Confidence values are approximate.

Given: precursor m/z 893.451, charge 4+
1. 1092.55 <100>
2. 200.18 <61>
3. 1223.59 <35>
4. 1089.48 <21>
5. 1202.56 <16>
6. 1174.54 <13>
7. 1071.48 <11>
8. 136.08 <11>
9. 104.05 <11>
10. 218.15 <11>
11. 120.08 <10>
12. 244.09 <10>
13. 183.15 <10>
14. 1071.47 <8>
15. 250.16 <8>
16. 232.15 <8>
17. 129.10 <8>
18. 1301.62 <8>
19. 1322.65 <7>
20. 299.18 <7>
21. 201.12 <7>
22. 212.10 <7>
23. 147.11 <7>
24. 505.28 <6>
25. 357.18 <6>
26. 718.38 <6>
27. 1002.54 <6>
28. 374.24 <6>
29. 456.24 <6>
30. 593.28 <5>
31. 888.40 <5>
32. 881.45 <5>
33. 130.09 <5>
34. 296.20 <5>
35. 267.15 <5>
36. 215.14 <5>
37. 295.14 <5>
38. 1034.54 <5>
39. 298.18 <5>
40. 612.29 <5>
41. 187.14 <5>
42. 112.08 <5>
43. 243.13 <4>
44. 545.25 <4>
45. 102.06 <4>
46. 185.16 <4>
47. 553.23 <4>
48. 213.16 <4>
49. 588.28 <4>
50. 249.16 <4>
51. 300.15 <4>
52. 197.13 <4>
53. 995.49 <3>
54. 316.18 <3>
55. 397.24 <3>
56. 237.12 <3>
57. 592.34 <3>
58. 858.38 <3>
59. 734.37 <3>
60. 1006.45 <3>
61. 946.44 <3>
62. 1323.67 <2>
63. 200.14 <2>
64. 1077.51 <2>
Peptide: AARPMMTEGGSIVTLTYLGGELVMPNYNVMGVAK
Conf.: 90%
Close rivals: none close
Mods: none; Monoisotopic mass: 3569.7754 Da; Bond coverage: 15 of 33; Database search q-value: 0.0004; Protein: Enoyl-[acyl-carrier-protein] reductase [NADH] FabI (fabI, P54616); Location: 132-165; Stretches of unproven order: A1-R3, P4-E8, G9-S11, T14-L22, N28-V29, G31-V32
Fragment assignments:
y1	147.11
y2	218.15
y4	374.24
y5	505.28
y7	718.38
y8	881.45
y9	995.49
y10	1092.55
y11	1223.59
y11++	612.29
y12	1322.65
b3	299.18
b8	888.40
b11	1089.48
b11++	545.25
b12	1202.56
b13	1301.62
y1-H2O	129.10
y1-NH3	130.09
y2-H2O	200.14
y2-NH3	201.12
b11-H2O	1071.47
b12-NH3++	593.28
internal-IV-CO	185.16
internal-TL-CO	187.14
internal-TL-H2O	197.13
internal-PN	212.10
internal-IV	213.16
internal-TL	215.14
internal-EL	243.13
internal-EGG	244.09
internal-TLT-H2O	298.18
internal-GEL	300.15
internal-TLT	316.18
internal-LGGE	357.18
internal-PNYNV	588.28
Imm-E	102.06
Imm-M	104.05
Imm-Y	136.08

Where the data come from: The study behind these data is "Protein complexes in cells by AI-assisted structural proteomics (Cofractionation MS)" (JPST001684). The biological source of the sample is Bacillus subtilis subsp. subtilis str. 168. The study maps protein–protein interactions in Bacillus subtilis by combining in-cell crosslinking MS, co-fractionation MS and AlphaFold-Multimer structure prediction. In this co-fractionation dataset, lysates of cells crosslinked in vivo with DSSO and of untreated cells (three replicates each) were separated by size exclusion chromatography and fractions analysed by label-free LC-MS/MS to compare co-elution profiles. The sample was digested using trypsin. MS/MS acquired on Q Exactive.